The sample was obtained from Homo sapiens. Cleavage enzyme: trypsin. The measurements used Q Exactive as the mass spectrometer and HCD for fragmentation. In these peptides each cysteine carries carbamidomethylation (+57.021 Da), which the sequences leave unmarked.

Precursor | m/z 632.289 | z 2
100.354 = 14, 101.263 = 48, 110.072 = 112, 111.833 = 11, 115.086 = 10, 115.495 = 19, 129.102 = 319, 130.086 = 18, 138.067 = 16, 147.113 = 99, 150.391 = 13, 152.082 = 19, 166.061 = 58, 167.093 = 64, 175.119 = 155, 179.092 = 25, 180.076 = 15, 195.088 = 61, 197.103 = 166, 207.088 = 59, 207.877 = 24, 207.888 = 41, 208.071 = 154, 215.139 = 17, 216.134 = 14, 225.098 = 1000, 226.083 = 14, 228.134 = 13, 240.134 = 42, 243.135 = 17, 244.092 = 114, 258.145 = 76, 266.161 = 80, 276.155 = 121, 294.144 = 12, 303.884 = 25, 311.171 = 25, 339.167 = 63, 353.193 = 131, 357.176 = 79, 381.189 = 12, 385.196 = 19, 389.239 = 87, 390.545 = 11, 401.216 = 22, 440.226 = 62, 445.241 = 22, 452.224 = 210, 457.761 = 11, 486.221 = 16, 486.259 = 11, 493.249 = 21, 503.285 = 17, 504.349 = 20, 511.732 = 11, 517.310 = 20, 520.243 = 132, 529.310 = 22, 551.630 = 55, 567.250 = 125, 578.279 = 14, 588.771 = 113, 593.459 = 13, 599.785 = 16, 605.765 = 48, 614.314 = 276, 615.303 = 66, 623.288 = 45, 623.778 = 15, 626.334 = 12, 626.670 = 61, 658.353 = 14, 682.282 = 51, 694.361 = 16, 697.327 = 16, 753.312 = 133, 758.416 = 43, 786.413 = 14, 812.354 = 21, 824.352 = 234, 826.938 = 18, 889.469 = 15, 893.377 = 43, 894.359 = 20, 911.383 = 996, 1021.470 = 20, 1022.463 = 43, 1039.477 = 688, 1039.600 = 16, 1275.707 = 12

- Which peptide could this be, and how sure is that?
  SHKSAADDYNR (99%)

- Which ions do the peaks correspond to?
  110.07 immonium H, 175.12 y1, 197.10 a2, 207.09 b2-H2O, 216.13 int. KS, 225.10 b2, 266.16 int. HK, 353.19 b3, 440.23 b4, 452.22 y3, 493.25 b5-H2O, 511.73 y9-NH3 2+, 520.24 y9 2+, 567.25 y4, 588.77 y10 2+, 623.29 prec-H2O 2+, 623.78 prec-NH3 2+, 682.28 y5, 697.33 b7, 753.31 y6, 812.35 b8, 824.35 y7, 893.38 y8-H2O, 894.36 y8-NH3, 911.38 y8, 1021.47 y9-H2O, 1022.46 y9-NH3, 1039.48 y9

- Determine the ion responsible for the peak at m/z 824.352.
  The m/z 824.352 peak is y7, meaning the last 7 residues (AADDYNR), charge 1+.

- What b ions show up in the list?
  b2, b3, b4, b7 and b8.

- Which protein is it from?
  Sorting nexin-6 (SNX6, Q9UNH7), residues 237 to 247.